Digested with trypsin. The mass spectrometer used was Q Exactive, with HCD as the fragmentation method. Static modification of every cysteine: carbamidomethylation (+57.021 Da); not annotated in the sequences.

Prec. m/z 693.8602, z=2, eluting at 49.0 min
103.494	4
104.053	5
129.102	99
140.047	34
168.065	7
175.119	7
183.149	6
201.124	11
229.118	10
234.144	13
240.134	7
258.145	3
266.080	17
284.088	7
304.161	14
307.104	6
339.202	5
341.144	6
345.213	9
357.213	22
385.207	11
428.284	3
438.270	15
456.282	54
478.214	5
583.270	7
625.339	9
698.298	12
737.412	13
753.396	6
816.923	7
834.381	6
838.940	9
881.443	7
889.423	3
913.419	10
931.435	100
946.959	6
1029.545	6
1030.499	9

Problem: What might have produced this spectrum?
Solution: VEKVPGGEIEDSK
Reliability: very high

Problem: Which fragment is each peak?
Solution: 931.435 = y9+; 129.102 = y1-H2O+; 456.282 = b4+; 357.213 = b3+; 438.270 = b4-H2O+; 234.144 = y2+; 201.124 = a2+; 229.118 = b2+; 913.419 = y9-H2O+; 1030.499 = y10+; 240.134 = internal EK-H2O; 583.270 = internal PGGEIE; 341.144 = internal PGGE; 834.381 = y8+; 339.202 = b3-H2O+; 478.214 = y4+; 258.145 = internal EK; 428.284 = a4+

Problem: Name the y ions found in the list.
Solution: y2, y4, y8, y9 and y10.